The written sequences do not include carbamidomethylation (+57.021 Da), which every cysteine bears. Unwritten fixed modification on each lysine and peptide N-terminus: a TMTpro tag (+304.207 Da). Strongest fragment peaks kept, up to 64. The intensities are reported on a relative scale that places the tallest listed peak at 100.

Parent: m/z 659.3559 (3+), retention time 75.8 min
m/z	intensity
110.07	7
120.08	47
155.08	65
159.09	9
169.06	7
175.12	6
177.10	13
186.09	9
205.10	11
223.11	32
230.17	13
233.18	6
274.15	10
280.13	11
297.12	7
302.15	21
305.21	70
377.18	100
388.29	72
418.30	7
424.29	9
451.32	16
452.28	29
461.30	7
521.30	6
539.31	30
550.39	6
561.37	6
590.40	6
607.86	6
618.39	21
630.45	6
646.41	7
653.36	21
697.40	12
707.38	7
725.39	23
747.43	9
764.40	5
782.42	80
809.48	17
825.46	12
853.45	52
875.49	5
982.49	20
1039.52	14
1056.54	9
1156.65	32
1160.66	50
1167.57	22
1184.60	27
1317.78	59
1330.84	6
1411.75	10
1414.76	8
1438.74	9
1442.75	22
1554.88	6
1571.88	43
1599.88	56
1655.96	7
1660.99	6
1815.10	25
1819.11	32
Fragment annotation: 223.11 y2 | 280.13 y3 | 377.18 y4 | 809.48 y5 | 452.28 b1 | 539.31 b2 | 725.39 b3 | 782.42 b4 | 853.45 b5 | 982.49 b6 | 1039.52 b7 | 1167.57 b8 | 1599.88 b9 | 205.10 y2-H2O | 521.30 b2-H2O | 707.38 b3-H2O | 764.40 b4-H2O | 424.29 a1 | 697.40 a3 | 825.46 a5 | 1571.88 a9 | 653.36 precursor-H2O+++ | 155.08 int(PG) | 186.09 int(GQ) | 302.15 int(PGF) | 561.37 int(QK) | 618.39 int(GQK) | 747.43 int(EGQK) | 120.08 F immonium | 159.09 W immonium | 305.21 whole tag
Candidate sequences:
1) FSWGAEGQKPGFG, probability 0.99
Mods: only the fixed ones
Molecular formula: C80[13C]14H136N18[15N]4O24
Calculated mass: 1975.0449 Da
Precursor mass error: +0.5 ppm
Share of listed intensity explained: 63%
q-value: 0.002
Observed mass: 1975.046 Da
Order not fixed by the main ion series: F12-G13

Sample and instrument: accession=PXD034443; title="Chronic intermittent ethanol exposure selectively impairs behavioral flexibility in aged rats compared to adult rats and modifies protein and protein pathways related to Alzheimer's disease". Organism of origin: Rattus norvegicus. Sample conditions: material: hippocampus; time: aged (70 weeks old at start); tmt mix: ethanol gavage and water gavage rats; fraction: 14. The protease used was trypsin. Instrument: Q Exactive HF.